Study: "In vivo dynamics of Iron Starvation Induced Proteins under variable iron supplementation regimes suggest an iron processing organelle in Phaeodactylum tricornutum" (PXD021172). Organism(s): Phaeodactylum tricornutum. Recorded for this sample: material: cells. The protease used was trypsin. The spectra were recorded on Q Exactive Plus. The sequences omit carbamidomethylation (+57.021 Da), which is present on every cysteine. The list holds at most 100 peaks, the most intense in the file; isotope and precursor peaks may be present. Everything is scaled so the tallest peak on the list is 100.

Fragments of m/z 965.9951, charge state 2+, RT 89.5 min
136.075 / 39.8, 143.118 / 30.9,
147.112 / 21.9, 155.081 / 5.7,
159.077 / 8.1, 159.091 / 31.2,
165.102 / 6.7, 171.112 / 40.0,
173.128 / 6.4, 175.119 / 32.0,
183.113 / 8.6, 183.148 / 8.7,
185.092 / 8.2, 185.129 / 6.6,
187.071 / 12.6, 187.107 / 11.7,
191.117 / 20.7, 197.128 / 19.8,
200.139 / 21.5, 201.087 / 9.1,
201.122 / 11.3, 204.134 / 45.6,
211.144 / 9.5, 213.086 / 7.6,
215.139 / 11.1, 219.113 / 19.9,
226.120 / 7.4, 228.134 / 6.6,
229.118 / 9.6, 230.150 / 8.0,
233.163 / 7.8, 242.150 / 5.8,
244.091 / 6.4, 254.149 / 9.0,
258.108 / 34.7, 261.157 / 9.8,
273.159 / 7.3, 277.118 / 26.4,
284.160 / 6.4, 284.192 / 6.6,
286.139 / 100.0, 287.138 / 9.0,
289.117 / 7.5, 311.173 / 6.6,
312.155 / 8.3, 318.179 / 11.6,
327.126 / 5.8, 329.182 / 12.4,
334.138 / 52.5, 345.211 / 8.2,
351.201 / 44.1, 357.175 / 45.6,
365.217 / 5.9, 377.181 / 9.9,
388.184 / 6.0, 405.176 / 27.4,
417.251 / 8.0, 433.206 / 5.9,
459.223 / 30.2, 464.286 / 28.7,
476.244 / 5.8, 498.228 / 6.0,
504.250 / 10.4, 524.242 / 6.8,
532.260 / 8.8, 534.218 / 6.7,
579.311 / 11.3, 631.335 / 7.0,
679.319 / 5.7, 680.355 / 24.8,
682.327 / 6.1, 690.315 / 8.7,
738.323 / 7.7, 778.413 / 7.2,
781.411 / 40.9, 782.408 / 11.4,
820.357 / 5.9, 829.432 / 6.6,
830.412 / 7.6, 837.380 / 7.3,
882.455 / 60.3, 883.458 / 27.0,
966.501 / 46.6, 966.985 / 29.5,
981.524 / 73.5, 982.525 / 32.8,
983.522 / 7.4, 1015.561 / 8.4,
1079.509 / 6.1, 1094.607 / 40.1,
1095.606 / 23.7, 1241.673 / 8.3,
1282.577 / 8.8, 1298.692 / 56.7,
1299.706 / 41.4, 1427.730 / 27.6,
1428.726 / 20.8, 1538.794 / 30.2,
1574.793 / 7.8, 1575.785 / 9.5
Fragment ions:
147.11: y1 +K
204.13: y2 +G
351.20: y3 +F
464.29: y4 +L
579.31: y5 +D
680.36: y6 +T
781.41: y7 +T
882.46: y8 +T
981.52: y9 +V
1094.61: y10 +I
1241.67: y11 +F
1298.69: y12 +G
1427.73: y13 +E
1574.79: y14 +F
171.11: b2 +VA
286.14: b3 +D
357.18: b4 +A
504.25: b5 +F
690.32: b7 +EG
837.38: b8 +F
187.11: y2-17
143.12: a2
329.18: a4
159.08: AD-28 internal
173.13: VT-28 internal
183.11: VT-18 internal
187.07: AD internal
191.12: AF-28 internal
201.12: VT internal
219.11: AF internal
229.12: DL internal
233.16: FI-28 internal
258.11: ADA internal
261.16: FI internal
277.12: FE internal
318.18: GFI internal
334.14: DAF internal
405.18: ADAF internal
417.25: GFIV internal
433.21: DLFG internal
883.46: y8 13C
982.53: y9 13C
983.52: y9 13C2
1095.61: y10 13C
1299.71: y12 13C
1428.73: y13 13C
1575.79: y14 13C
Proposed peptide: VADAFEGFIVTTTDLFGK
Match probability: 0.99
Formula: C90H135N19O28
Error: +1.7 ppm
Matched intensity: 66%
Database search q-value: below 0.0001
Taxon: Phaeodactylum tricornutum
Precursor neutral mass: 1929.976 Da